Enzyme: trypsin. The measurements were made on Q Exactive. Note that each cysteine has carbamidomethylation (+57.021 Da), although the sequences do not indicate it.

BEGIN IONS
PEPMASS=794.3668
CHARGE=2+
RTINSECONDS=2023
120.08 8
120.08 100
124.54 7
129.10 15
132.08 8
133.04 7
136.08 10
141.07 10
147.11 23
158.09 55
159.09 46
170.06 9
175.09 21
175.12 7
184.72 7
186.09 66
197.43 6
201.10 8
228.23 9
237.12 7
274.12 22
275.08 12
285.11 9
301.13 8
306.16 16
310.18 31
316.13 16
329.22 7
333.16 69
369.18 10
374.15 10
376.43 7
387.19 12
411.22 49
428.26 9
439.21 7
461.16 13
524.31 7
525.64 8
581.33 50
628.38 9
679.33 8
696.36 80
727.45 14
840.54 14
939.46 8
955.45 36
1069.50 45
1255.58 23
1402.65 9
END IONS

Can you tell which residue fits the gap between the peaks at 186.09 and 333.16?
Taking the difference yields 147.07, in agreement with phenylalanine (F), residue mass 147.07.

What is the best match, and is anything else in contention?
NAFWNCVN(deam)GITYK, 99%

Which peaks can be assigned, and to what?
imm(F) 120.08; y1-H2O+ 129.10; imm(C(cam)) 133.04; imm(Y) 136.08; y1+ 147.11; a2+ 158.09; imm(W) 159.09; b2+ 186.09; internal NC 275.08; internal WN 301.13; y2+ 310.18; b3-NH3+ 316.13; b3+ 333.16; internal NCV 374.15; internal N(deam)GIT 387.19; y3+ 411.22; internal WNC 461.16; y4+ 524.31; y5+ 581.33; y6-NH3+ 679.33; y6+ 696.36; y8+ 955.45; y9+ 1069.50; y10+ 1255.58; y11+ 1402.65

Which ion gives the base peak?
You are looking at imm(F) at m/z 120.08, which corresponds to the immonium ion of phenylalanine.

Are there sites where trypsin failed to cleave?
No missed sites.